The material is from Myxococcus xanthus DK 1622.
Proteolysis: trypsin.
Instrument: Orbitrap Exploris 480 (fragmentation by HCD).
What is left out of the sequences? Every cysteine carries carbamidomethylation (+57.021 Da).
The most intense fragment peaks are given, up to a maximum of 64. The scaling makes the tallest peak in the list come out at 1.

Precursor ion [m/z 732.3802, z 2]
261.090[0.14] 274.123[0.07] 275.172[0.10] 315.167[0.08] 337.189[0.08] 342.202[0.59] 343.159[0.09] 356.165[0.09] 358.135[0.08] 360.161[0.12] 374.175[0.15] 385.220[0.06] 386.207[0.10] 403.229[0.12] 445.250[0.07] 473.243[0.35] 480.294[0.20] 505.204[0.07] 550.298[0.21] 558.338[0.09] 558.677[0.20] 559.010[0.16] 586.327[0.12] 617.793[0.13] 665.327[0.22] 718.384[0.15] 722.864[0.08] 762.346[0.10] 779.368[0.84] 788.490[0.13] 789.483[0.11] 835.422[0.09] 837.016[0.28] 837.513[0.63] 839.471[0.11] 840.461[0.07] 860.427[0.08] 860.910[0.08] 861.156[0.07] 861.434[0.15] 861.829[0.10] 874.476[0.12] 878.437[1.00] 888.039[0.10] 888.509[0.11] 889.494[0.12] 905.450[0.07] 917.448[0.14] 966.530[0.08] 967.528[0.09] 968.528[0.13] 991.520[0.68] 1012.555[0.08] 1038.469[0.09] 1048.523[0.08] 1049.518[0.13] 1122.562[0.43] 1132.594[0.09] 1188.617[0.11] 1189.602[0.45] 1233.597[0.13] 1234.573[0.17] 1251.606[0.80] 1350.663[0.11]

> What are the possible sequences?
IVEMLVNDFQQK
ID confidence: 99%
Runners-up: none in contention

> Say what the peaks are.
- 261.09: internal-EM
- 275.17: y2
- 342.20: b3
- 356.17: internal-EML-18
- 360.16: internal-VEM
- 374.18: internal-EML
- 385.22: y3-18
- 386.21: y3-17
- 403.23: y3
- 445.25: a4
- 473.24: b4
- 505.20: internal-NDFQ
- 550.30: y4
- 586.33: b5
- 617.79: y10-17^2+
- 665.33: y5
- 762.35: y6-17
- 779.37: y6
- 860.43: y7-18
- 878.44: y7
- 991.52: y8
- 1122.56: y9
- 1189.60: b10
- 1233.60: y10-18
- 1234.57: y10-17
- 1251.61: y10
- 1350.66: y11

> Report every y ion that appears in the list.
y2, y3, y4, y5, y6, y7, y8, y9, y10 and y11.

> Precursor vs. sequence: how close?
Using the theoretical m/z of 732.3818, one obtains an error of -2.2 ppm.

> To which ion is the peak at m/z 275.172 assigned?
The ion at m/z 275.172 is y2, corresponding to the last 2 residues (QK), charge 1+.